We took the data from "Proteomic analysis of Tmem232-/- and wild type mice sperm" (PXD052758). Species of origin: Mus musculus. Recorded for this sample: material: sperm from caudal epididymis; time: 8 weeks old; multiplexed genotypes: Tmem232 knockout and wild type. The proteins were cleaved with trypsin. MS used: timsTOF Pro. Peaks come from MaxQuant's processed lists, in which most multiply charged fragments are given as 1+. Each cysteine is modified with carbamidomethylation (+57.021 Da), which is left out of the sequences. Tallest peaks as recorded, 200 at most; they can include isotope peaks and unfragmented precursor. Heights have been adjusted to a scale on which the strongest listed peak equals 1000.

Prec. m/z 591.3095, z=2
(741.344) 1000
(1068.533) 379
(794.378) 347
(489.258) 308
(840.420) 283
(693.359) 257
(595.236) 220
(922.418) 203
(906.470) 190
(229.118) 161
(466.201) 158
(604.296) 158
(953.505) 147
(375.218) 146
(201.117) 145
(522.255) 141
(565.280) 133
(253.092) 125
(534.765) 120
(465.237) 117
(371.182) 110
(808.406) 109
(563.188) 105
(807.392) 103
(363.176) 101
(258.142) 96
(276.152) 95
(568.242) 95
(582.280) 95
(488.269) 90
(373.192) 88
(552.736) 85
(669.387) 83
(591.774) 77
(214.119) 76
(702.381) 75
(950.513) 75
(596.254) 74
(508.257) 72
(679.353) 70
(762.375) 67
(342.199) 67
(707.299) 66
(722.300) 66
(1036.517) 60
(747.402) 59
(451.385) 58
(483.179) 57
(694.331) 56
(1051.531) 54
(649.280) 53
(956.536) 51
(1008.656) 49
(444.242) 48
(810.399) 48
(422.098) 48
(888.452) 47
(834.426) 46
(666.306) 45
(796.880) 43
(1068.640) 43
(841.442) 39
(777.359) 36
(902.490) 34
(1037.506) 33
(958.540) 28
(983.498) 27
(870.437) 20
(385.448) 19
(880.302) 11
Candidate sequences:
- IDLVHDNVEK (confidence 0.99)
Modified residues: none
Calculated mass: 1180.6088 Da
Mass error: -3.7 ppm
Share of listed intensity explained: 51%
Cleavages seen: 8 of 9
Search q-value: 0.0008
Source protein: Tektin-5 (Tekt5, G5E8A8)
Taxon: Mus musculus
Measured neutral mass: 1180.604 Da
Specificity: one end was not made by the enzyme
Ions assigned: 214.119 -> internal-NV, 229.118 -> b2, 253.092 -> internal-HD, 258.142 -> y2-H2O, 276.152 -> y2, 342.199 -> b3, 371.182 -> y6^2+, 375.218 -> y3, 466.201 -> internal-VHDN, 489.258 -> y4, 534.765 -> y9^2+, 604.296 -> y5, 693.359 -> b6, 741.344 -> y6, 807.392 -> b7, 840.420 -> y7, 888.452 -> b8-H2O, 906.470 -> b8, 953.505 -> y8, 1068.533 -> y9